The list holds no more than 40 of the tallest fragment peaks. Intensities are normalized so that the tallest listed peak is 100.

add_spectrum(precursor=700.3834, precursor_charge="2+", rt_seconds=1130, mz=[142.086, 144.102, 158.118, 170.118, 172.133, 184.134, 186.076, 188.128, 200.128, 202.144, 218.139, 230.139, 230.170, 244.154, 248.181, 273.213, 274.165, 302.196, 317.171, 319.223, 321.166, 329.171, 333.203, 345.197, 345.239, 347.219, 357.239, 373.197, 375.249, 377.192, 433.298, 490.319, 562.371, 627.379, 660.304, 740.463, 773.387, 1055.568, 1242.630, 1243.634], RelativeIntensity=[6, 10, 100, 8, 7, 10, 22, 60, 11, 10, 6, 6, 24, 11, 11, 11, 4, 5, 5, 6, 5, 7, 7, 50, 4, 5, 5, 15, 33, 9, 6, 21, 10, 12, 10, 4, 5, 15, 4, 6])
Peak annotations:
ion	m/z
whole tag	230.170
b1	345.197
y2	433.298
y3	490.319
y4	627.379
b4	660.304
y5	740.463
b5	773.387
y8	1055.568
Top candidate: (tmt)-N(deam)GEELHGGK(tmt)
Probability correct: 0.99
Alternative assignments: n/a
Calculated mass: 1398.7509 Da; Intensity explained: 26%; Species: Mus musculus; Order taken from the database: G2-E4, G8-K9

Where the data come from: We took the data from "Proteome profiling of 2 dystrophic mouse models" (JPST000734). This sample is of Mus musculus origin. Experimental condition: strain: C57BL/6 background; material: tibialis anterior muscle; health: mixed: healthy and Duchenne muscular dystrophy models; multiplexed genotypes: wild type, mdx, mdx52 (3 mice each); fraction: IEF fraction 47. Peptides were produced with trypsin as the protease. Mass spectrometer Q Exactive, fragmentation HCD.